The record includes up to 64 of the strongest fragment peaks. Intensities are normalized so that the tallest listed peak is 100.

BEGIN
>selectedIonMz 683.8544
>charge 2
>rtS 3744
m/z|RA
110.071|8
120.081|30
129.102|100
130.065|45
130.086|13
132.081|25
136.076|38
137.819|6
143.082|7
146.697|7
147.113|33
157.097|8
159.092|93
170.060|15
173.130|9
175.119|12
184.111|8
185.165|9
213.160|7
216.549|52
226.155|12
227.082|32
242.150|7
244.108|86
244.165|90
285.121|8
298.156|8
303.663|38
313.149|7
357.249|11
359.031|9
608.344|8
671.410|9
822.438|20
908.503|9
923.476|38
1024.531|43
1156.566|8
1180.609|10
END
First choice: WGVTTSQSYLPK, very high
Chemical formula: C63H95N15O19 | Explained intensity: 60% | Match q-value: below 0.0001 | Organism: Streptococcus mutans | Order taken from the database: W1-G2, S6-Y9
Peaks accounted for:
  129.102 y1-H2O
  130.086 y1-NH3
  136.076 imm Y
  147.113 y1
  157.097 int(GV)
  159.092 imm W
  226.155 y2-H2O
  244.108 b2
  244.165 y2
  357.249 y3
  822.438 y7
  923.476 y8
  1024.531 y9

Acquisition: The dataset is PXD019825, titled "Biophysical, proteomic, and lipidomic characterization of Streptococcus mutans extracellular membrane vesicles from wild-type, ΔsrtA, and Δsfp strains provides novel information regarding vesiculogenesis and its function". The analysed material came from Streptococcus mutans serotype C. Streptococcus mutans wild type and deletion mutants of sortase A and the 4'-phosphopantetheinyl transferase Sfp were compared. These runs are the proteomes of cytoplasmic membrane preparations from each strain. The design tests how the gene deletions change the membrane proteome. Peptides were generated by digestion with trypsin. Mass spectrometer: Q Exactive HF.